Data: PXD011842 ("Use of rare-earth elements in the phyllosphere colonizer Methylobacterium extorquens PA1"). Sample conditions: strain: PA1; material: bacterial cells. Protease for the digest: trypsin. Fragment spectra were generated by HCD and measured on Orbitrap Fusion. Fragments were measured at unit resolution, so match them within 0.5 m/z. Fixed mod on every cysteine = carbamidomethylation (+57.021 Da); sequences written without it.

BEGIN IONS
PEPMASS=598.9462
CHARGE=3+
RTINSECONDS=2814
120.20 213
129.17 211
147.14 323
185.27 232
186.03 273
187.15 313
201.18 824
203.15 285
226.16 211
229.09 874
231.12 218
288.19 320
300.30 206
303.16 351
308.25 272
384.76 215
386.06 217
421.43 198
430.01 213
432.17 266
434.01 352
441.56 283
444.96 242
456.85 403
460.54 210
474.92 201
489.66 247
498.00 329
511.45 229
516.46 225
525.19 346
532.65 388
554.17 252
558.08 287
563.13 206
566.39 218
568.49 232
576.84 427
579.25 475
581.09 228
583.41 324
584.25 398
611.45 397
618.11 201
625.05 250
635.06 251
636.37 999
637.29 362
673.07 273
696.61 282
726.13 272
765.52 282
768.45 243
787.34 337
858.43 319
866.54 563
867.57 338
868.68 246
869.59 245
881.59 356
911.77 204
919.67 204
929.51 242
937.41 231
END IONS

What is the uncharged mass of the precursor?
The m/z less the proton mass (1.00728), all multiplied by 3, is 1793.817 Da.

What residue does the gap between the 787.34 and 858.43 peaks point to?
Taking the difference yields 71.09, in agreement with alanine (A), residue mass 71.04.

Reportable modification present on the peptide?
None to report.

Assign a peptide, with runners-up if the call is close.
GLHYMANAATEGFEGAR [firm]

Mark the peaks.
120.20 imm F, 303.16 y3, 308.25 b3, 430.01 b8 2+, 432.17 y4, 434.01 y8 2+, 579.25 y5, 584.25 b5-H2O, 636.37 y6, 637.29 y6 isotope, 787.34 b7, 858.43 b8, 866.54 y8, 867.57 y8 isotope, 929.51 b9, 937.41 y9

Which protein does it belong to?
Cysteine desulfurase (KEC54_22405, A0AAX3WE20), residues 68 to 84; the same sequence is also encoded elsewhere (other genes: 1).

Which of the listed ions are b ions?
b3, b7, b8 and b9.

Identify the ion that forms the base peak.
At m/z 636.37: y6, corresponding to the last 6 residues (GFEGAR), charge 1+.

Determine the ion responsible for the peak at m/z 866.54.
The identity of the m/z 866.54 peak is y8: the last 8 residues (TEGFEGAR), charge 1+.